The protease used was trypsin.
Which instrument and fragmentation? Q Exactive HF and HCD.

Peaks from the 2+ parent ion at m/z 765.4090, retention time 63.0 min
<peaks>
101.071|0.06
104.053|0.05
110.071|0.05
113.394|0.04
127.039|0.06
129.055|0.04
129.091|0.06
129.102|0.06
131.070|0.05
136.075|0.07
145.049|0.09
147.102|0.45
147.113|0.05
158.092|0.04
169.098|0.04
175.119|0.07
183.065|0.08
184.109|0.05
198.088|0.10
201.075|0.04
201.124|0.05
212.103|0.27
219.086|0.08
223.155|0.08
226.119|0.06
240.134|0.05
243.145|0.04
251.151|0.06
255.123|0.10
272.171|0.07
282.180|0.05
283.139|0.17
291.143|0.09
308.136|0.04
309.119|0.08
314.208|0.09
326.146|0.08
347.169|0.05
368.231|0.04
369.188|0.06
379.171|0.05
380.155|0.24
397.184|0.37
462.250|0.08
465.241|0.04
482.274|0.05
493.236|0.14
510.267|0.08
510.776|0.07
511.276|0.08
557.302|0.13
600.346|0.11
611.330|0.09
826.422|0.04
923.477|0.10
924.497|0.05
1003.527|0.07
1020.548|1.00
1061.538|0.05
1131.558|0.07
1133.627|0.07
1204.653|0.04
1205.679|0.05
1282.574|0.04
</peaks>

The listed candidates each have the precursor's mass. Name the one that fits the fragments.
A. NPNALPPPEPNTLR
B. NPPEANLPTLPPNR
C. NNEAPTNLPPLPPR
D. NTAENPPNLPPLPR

A: NPNALPPPEPNTLR. Compare the matched b and y ions: 10 for A, 3 for B, 2 for C and 2 for D.

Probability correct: 0.99
Fragment matches:
- 158.09: y1-NH3
- 175.12: y1
- 184.11: a2
- 212.10: b2
- 282.18: internal ALP
- 283.14: internal PNA
- 308.14: b3-H2O
- 309.12: b3-NH3
- 326.15: b3
- 369.19: a4
- 379.17: b4-H2O
- 380.16: b4-NH3
- 397.18: b4
- 462.25: y8++
- 482.27: a5
- 493.24: b5-NH3
- 510.27: b5
- 510.78: y9++
- 511.28: y9++ 13C
- 600.35: y5
- 1003.53: y9-NH3
- 1020.55: y9
- 1133.63: y10